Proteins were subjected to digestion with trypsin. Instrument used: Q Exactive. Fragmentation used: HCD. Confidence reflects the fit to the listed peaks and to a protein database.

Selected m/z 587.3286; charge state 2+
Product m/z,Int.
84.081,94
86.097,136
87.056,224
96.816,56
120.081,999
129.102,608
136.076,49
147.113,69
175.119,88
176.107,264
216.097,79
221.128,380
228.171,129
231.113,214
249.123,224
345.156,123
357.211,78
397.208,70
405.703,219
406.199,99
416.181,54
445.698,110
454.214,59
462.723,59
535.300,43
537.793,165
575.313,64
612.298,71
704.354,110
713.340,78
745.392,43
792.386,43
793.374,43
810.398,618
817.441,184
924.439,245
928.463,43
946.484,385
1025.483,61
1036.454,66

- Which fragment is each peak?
  175.119  y1
575.313  y5
704.354  y6
817.441  y7
946.484  y8
537.793  y9^2
228.171  b2
357.211  b3
84.081  Imm-K-NH3
86.097  Imm-L/I

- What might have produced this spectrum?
    VKELEEIGTR, confident

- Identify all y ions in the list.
  y1, y5, y6, y7, y8 and y9.